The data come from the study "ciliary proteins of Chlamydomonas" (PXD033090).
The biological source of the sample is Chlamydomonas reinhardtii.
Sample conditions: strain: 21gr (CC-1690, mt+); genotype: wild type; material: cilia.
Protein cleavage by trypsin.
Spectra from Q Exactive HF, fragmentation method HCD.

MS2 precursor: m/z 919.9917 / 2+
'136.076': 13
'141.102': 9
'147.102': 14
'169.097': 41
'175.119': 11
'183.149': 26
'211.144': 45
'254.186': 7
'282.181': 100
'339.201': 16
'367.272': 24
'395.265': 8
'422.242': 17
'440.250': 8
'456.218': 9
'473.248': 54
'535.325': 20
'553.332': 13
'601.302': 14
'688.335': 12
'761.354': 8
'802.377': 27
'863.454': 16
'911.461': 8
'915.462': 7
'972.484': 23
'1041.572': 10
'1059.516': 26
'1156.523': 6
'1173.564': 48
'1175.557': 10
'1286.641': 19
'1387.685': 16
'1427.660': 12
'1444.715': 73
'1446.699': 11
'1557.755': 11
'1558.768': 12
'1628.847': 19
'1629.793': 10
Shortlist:
  LPAIGTINSGINSGAPSNR (prob. 99%)
Molecular formula: C77H131N25O27; Error: +2.3 ppm; Intensity explained: 84%; Bond coverage: 15 of 18; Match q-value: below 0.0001; Protein: Uncharacterized protein (CHLRE_07g350350v5, A8IU61); Residues: 53-71; Organism: Chlamydomonas reinhardtii; Precursor neutral mass: 1837.969 Da; Residues the ladder does not order: G14-A15, P16-N18
Fragment matches:
- y1+, 175.12
- y4+, 473.25
- y6+, 601.30
- y7+, 688.34
- y8+, 802.38
- y9+, 915.46
- y10+, 972.48
- y11+, 1059.52
- y12+, 1173.56
- y13+, 1286.64
- y14+, 1387.69
- y15+, 1444.72
- y17+, 1628.85
- y18++, 863.45
- b2+, 211.14
- b3+, 282.18
- b4+, 395.27
- b6+, 553.33
- y4-NH3+, 456.22
- y12-NH3+, 1156.52
- b6-H2O+, 535.33
- a2+, 183.15
- a3+, 254.19
- a4+, 367.27
- int PA-CO, 141.10
- int PA, 169.10
- int PAIG, 339.20
- int PAIGT, 440.25